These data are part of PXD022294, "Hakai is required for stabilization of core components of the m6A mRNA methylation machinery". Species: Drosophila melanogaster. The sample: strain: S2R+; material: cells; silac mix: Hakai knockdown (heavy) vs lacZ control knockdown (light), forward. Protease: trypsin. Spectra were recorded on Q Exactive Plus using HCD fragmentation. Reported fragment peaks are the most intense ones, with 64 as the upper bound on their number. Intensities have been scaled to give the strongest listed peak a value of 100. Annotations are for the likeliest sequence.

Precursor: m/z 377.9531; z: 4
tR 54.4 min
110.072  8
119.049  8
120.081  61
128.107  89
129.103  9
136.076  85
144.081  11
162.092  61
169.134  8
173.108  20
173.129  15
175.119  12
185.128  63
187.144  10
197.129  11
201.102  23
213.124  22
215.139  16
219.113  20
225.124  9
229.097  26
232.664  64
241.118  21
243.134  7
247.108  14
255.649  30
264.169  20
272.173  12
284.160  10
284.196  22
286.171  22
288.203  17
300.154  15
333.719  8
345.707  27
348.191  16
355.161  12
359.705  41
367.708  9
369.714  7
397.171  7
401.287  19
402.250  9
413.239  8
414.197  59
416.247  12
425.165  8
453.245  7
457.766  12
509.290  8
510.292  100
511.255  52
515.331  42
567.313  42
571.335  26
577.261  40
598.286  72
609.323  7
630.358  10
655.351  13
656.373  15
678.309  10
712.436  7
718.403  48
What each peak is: 185.13 y1+ +R[+10.0083] | 300.15 y2+ +D | 414.20 y3+ +N | 577.26 y4+ +Y | 678.31 y5+ +T | 264.17 b2+ +R[+10.0083]P | 571.34 b5+ +HGL | 286.17 b5++ | 718.40 b6+ +F | 359.71 b6++ | 416.25 b7++ +I | 397.17 y3-NH3+ | 457.77 b8-H2O++ | 110.07 H immonium | 120.08 F immonium | 136.08 Y immonium
Leading candidate: R[+10.0083]PHGLFITYNDR[+10.0083], probability 0.99
PTMs: a heavy SILAC label on R1 and a heavy SILAC label on R12 | Calculated mass: 1507.7799 Da | Matched intensity: 33% | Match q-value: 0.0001 | From protein: Malic enzyme (Men-b, E1JIZ4) | Position in protein: 157-168 | Neutral mass: 1507.783 Da | Stretches of unproven order: R1-P2, H3-L5